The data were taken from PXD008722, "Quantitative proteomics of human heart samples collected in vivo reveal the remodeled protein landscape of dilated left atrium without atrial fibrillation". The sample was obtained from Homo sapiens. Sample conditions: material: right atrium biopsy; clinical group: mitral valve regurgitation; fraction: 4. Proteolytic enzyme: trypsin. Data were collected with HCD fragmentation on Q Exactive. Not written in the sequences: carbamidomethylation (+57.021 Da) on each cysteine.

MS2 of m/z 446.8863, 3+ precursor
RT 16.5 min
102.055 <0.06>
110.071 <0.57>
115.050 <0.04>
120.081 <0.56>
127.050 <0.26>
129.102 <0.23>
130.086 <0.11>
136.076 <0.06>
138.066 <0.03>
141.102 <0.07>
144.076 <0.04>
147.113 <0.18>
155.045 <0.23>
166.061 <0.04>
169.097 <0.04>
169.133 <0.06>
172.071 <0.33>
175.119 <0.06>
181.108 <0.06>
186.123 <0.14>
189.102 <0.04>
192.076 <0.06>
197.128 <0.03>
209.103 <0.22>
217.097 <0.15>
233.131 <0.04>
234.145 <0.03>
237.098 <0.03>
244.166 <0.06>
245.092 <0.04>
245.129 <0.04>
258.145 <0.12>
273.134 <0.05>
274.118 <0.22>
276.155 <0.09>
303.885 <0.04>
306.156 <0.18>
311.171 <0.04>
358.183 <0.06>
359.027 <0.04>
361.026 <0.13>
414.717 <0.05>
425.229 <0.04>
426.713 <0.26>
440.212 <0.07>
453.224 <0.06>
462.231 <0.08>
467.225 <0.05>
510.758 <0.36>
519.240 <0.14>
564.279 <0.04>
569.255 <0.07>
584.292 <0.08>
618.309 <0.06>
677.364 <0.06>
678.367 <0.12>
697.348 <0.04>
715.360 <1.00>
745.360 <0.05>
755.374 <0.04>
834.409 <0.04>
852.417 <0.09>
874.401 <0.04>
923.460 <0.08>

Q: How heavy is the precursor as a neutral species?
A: Computed: 1337.637 Da. Method: (m/z − 1.00728) × 3.

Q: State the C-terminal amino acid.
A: Lysine, i.e. K.

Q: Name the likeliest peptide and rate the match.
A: {"GNFPAHPVNEEK": "99%"}

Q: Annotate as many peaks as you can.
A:
ion	m/z
y1 +K	147.113
y2 +E	276.155
y4 +NE	519.240
y5 +V	618.309
y6 +P	715.360
y6²⁺	358.183
y7 +H	852.417
y7²⁺	426.713
y8 +A	923.460
y8²⁺	462.231
y9²⁺ +P	510.758
y10²⁺ +F	584.292
b2 +GN	172.071
y1-H2O	129.102
y1-NH3	130.086
y2-H2O	258.145
y6-H2O	697.348
y7-H2O	834.409
y8-H2O²⁺	453.224
b2-NH3	155.045
a2	144.076
int PA-CO	141.102
int PA	169.097
int PV-CO	169.133
int AH-CO	181.108
int PV	197.128
int AH	209.103
int FP	245.129
int PAH	306.156
int PVN	311.171
int PVNE	440.212
int PVNEE	569.255
Imm-E	102.055
Imm-H	110.071
Imm-F	120.081

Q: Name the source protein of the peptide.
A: Isoform 4 of Microtubule-associated protein 4 (MAP4, P27816-4), residues 207 to 218.

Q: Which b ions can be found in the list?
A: b2.

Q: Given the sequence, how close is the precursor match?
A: The error is +0.5 ppm relative to the theoretical m/z of 446.8861.

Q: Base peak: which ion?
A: m/z 715.360: y6, the last 6 residues (PVNEEK), charge 1+.